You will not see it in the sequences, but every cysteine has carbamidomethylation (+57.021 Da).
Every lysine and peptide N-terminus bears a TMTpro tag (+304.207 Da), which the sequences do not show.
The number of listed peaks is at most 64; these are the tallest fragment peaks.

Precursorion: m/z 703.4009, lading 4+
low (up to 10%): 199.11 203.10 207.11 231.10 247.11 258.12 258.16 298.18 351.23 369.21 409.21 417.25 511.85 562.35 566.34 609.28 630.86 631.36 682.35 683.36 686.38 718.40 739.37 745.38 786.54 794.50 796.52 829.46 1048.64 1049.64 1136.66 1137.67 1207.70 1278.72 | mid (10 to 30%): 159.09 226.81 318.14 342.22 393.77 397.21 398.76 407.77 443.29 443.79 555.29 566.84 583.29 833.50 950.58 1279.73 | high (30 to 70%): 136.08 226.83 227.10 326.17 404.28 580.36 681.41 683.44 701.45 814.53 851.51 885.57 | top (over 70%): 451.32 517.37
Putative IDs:
1. VIPSIAYTEPEVAWVGLTEK (99%)
Mass error: -0.6 ppm; Bonds covered: 15 of 19; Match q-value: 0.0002; Neutral mass: 2809.574 Da; Stretches of unproven order: P3-S4, T8-E9, P10-V12
Matched peaks: 136.08 -> immonium Y, 159.09 -> immonium W, 199.11 -> internal-EP-CO, 203.10 -> internal-TE-CO, 227.10 -> internal-EP, 231.10 -> internal-TE, 258.12 -> internal-AW, 298.18 -> internal-IPS, 326.17 -> internal-PEV, 369.21 -> internal-PSIA, 397.21 -> internal-PEVA, 404.28 -> b1, 417.25 -> y5-H2O 2+, 451.32 -> y1, 517.37 -> b2, 562.35 -> y2-H2O, 580.36 -> y2, 583.29 -> internal-PEVAW, 681.41 -> y3, 683.44 -> b4-H2O, 701.45 -> b4, 786.54 -> a5, 794.50 -> y4, 796.52 -> b5-H2O, 814.53 -> b5, 833.50 -> y5-H2O, 851.51 -> y5, 885.57 -> b6, 950.58 -> y6, 1048.64 -> b7, 1049.64 -> b7 M+1, 1136.66 -> y7, 1207.70 -> y8, 1278.72 -> b9, 1279.73 -> b9 M+1

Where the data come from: Enzymatic digestion was performed using trypsin. These spectra were measured on Orbitrap Fusion Lumos.